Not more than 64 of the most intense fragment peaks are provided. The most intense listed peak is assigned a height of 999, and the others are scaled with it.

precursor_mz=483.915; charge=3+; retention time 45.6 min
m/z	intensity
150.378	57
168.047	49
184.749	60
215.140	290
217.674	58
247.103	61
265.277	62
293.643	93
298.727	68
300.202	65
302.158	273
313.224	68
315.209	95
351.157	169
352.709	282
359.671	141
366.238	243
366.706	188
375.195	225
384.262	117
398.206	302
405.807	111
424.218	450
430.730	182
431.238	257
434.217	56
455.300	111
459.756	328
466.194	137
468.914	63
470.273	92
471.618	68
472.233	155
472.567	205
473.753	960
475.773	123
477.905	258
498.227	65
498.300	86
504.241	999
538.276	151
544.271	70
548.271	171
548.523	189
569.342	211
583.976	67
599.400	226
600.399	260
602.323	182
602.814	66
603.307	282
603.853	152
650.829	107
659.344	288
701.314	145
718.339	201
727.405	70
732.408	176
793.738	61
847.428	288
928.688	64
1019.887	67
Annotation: y2 +NN 247.103 | y3 +K 375.195 | y4 +E 504.241 | y5 +V 603.307 | y5²⁺ 302.158 | y6 +D 718.339 | y6²⁺ 359.671 | y9²⁺ +GGY 498.227 | b3 +KAL 313.224 | b4 +A 384.262 | b5 +A 455.300 | b7 +GG 569.342 | b8 +Y 732.408 | b8²⁺ 366.706 | b9 +D 847.428 | b9²⁺ 424.218 | b10²⁺ +V 473.753 | b11²⁺ +E 538.276 | b12²⁺ +K 602.323 | b13²⁺ +N 659.344 | y5-NH3²⁺ 293.643 | y6-NH3 701.314 | y6-NH3²⁺ 351.157 | b13-NH3²⁺ 650.829 | precursor-H2O³⁺ 477.905
Suggested sequence: KALAAGGYDVEKNN
Confidence: near certain
Other contenders: none
PTMs: none
Elemental formula: C62H100N18O22
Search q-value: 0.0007
Source protein: Histone H1.5 (H1-5, P16401)
Organism: Homo sapiens
Observed mass: 1448.723 Da

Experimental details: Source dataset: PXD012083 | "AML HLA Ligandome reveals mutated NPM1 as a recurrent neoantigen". Source organism: Homo sapiens. Experimental condition: material: peripheral blood mononuclear cells; clinical group: acute myeloid leukemia; extract: HLA-bound peptides (immunoprecipitation). Undigested sample; no protease applied. Tandem mass spectra were obtained by CID.